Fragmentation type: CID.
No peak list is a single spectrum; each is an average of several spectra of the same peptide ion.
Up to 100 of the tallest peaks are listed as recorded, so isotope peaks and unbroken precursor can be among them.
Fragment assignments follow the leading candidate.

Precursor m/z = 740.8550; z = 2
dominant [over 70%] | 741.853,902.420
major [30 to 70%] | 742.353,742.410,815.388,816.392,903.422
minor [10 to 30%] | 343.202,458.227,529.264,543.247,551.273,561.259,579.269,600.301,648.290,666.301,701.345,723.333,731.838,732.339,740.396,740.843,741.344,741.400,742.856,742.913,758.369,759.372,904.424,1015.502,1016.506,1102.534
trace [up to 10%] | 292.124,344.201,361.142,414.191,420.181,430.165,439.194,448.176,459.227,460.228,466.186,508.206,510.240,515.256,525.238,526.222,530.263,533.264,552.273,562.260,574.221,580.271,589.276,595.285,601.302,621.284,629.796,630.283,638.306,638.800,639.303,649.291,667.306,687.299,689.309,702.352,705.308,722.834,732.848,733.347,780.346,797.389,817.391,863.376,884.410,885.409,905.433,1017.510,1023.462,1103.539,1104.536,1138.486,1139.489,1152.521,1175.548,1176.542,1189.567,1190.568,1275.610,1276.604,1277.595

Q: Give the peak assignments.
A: {"292.12": "b3", "343.20": "y3", "344.20": "y3 M+1", "361.14": "b4-H2O", "448.18": "b5-H2O", "458.23": "y4", "459.23": "y4 M+1", "460.23": "y4 M+2", "466.19": "b5", "529.26": "y5", "530.26": "y5 M+1", "551.27": "a6", "552.27": "a6 M+1", "561.26": "b6-H2O", "562.26": "b6-H2O M+1", "579.27": "b6", "580.27": "b6 M+1", "595.29": "y13++", "600.30": "y6", "601.30": "y6 M+1", "629.80": "y14-H2O++", "630.28": "y14-NH3++", "638.31": "a7", "638.80": "y14++", "639.30": "y14++ M+1", "648.29": "b7-H2O", "649.29": "b7-H2O M+1", "666.30": "b7", "667.31": "b7 M+1", "701.35": "y7", "702.35": "y7 M+1", "705.31": "b8-H2O", "731.84": "precursor-H2O++", "732.34": "precursor-H2O++ M+1", "732.85": "precursor-H2O++ M+2", "733.35": "precursor-H2O++ M+3", "740.84": "precursor++", "741.34": "precursor++ M+1", "758.37": "y8", "759.37": "y8 M+1", "780.35": "b9", "797.39": "y9-H2O", "815.39": "y9", "816.39": "y9 M+1", "817.39": "y9 M+2", "863.38": "b10-H2O", "884.41": "y10-H2O", "885.41": "y10-H2O M+1", "902.42": "y10", "903.42": "y10 M+1", "904.42": "y10 M+2", "905.43": "y10 M+3", "1015.50": "y11", "1016.51": "y11 M+1", "1017.51": "y11 M+2", "1023.46": "b12", "1102.53": "y12", "1103.54": "y12 M+1", "1104.54": "y12 M+2", "1138.49": "b13", "1139.49": "b13 M+1", "1189.57": "y13", "1190.57": "y13 M+1", "1276.60": "y14", "1277.60": "y14 M+1"}

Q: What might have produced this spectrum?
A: GFSSSLSGGTAADPAR
Match confidence: firm

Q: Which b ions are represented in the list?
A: b3, b5, b6, b7, b9, b12 and b13.

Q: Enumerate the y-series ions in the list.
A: y3, y4, y5, y6, y7, y8, y9, y10, y11, y12, y13 and y14.